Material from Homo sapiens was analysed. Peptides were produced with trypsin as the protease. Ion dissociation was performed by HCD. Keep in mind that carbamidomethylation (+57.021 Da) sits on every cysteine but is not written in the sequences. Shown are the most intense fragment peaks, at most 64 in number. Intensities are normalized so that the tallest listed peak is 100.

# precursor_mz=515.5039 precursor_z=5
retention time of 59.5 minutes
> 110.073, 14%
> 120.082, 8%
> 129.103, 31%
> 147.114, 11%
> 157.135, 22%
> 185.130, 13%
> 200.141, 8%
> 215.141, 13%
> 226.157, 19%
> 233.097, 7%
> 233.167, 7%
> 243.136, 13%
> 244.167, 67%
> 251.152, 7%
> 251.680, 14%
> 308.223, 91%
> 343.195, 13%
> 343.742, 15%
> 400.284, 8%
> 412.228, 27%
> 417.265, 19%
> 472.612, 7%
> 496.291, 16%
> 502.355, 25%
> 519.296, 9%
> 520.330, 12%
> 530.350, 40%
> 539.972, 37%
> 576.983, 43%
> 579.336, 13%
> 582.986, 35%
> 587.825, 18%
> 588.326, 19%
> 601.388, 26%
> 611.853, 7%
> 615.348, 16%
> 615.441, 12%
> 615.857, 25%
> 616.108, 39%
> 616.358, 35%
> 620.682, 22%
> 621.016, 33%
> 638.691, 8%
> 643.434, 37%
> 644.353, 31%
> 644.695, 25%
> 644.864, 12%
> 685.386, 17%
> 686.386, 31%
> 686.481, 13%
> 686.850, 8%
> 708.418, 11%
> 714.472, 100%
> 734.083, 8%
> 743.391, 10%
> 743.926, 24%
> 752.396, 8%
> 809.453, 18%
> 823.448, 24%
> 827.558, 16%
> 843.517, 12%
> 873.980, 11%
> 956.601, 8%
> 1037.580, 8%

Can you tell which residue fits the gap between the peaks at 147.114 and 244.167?
The spacing comes out at 97.053. That corresponds to proline (P), residue mass 97.053.

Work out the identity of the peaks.
147.114 (y1 +K) | 244.167 (y2 +P) | 615.348 (y6) | 686.386 (y7 +A) | 823.448 (y8 +H) | 412.228 (y8(2+)) | 1037.580 (y10 +TI) | 519.296 (y10(2+)) | 587.825 (y11(2+) +H) | 708.418 (y13(2+) +KI) | 472.612 (y13(3+)) | 743.926 (y14(2+) +A) | 496.291 (y14(3+)) | 809.453 (y15(2+) +M) | 539.972 (y15(3+)) | 873.980 (y16(2+) +E) | 582.986 (y16(3+)) | 620.682 (y17(3+) +L) | 417.265 (b3 +LFR) | 530.350 (b4 +L) | 643.434 (b5 +I) | 714.472 (b6 +A) | 827.558 (b7 +L) | 956.601 (b8 +E) | 129.103 (y1-H2O) | 226.157 (y2-H2O) | 233.167 (a2) | 502.355 (a4) | 615.441 (a5) | 686.481 (a6) | 157.135 (int. IA-CO) | 185.130 (int. IA) | 200.141 (int. AK) | 215.141 (int. TI) | 243.136 (int. LE) | 251.152 (int. IH) | 110.073 (Imm-H) | 120.082 (Imm-F) | 588.326 (y11(2+) M+1) | 621.016 (y17(3+) M+1)

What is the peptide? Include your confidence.
LFRLIALEMAKIHTIHANGSLPK, 99%

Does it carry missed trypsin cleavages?
2; cleavage was missed after R3 and K11.

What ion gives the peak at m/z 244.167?
The ion at m/z 244.167 is y2, corresponding to the last 2 residues (PK), charge 1+.

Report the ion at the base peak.
m/z 714.472: b6, the first 6 residues (LFRLIA), charge 1+.

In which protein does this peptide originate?
Ethanolamine kinase 2 (ETNK2, Q9NVF9), residues 171 to 193.